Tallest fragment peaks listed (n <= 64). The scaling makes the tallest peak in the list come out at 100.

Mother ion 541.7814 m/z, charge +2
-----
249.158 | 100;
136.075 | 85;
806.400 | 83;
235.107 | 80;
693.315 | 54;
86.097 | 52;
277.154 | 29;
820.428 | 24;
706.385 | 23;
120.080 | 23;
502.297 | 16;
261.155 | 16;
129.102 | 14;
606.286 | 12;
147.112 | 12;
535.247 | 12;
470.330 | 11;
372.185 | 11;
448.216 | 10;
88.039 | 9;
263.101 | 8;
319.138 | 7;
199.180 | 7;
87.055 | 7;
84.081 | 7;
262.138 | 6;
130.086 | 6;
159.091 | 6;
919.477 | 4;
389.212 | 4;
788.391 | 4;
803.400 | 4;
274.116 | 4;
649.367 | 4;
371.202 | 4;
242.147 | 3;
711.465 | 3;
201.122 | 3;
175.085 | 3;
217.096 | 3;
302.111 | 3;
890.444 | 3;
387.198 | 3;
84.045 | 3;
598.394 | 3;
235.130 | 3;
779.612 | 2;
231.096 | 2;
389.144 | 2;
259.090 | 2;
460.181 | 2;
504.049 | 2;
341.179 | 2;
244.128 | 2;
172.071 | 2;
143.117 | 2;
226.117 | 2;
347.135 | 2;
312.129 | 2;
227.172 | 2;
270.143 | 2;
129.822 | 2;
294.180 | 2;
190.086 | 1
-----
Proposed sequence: YLLSASWDK
Probability correct: 0.99
Alternative assignments: nothing close
Precursor mass error: +3.5 ppm
Backbone bonds with an ion: 8 of 8
Precursor neutral mass: 1081.548 Da
Order not fixed by the main ion series: none
Fragment annotation: 84.081 (K-NH3 immonium) | 86.097 (L/I immonium) | 88.039 (D immonium) | 129.102 (y1-H2O) | 130.086 (y1-NH3) | 136.075 (Y immonium) | 147.112 (y1) | 159.091 (W immonium) | 199.180 (int LL-CO) | 201.122 (int LS) | 227.172 (int LL) | 244.128 (y2-H2O) | 249.158 (a2) | 262.138 (y2) | 274.116 (int SW) | 277.154 (b2) | 302.111 (int WD) | 389.144 (int SWD) | 448.216 (y3) | 460.181 (int ASWD) | 535.247 (y4) | 606.286 (y5) | 693.315 (y6) | 788.391 (y7-H2O) | 803.400 (b7-H2O) | 806.400 (y7) | 919.477 (y8)
Likely interfering peptide: DFNGFLQNK, 2+, precursor 541.77. Ions: 261.155 (y2) | 263.101 (b2) | 389.212 (y3) | 502.297 (y4) | 649.367 (y5) | 706.385 (y6) | 820.428 (y7)

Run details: Sample source (organism): Paramecium tetraurelia. The proteins were cleaved with trypsin. Measurements were performed with timsTOF Pro 2 as the instrument.